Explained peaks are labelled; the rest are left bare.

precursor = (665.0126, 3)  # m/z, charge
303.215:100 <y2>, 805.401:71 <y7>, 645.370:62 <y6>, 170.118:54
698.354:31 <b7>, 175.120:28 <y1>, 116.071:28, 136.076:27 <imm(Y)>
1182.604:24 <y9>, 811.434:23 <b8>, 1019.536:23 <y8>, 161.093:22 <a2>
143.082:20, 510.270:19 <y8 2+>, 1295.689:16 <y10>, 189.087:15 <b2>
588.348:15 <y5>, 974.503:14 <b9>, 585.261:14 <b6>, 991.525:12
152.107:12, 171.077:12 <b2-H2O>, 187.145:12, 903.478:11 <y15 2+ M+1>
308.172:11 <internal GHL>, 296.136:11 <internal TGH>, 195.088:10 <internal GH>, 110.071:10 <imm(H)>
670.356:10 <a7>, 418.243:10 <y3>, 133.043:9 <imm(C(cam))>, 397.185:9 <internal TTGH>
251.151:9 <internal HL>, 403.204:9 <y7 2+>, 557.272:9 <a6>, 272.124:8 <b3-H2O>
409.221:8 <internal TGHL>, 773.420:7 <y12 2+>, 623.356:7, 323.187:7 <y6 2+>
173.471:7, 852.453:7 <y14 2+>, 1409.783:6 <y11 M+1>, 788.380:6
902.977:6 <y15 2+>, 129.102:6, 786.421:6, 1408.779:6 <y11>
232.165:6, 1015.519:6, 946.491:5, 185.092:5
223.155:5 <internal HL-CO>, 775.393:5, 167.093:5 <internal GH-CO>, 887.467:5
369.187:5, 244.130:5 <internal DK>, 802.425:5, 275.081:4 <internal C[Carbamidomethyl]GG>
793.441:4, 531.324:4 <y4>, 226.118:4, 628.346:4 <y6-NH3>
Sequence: STTTGHLIYK[hydroxyisobutyryl]C[Carbamidomethyl]GGIDKR 0.90
Molecular formula: C85H141N25O28S
Error: +3.1 ppm
Backbone bonds with an ion: 14 of 16
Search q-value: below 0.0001
Precursor neutral mass: 1992.016 Da
Order not shown by the fragments: S1-T2, T4-G5

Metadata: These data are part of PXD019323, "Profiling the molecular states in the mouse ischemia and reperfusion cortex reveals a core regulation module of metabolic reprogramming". Sample species: Mus musculus. Protease used: trypsin. Acquisition: HCD on Q Exactive Plus.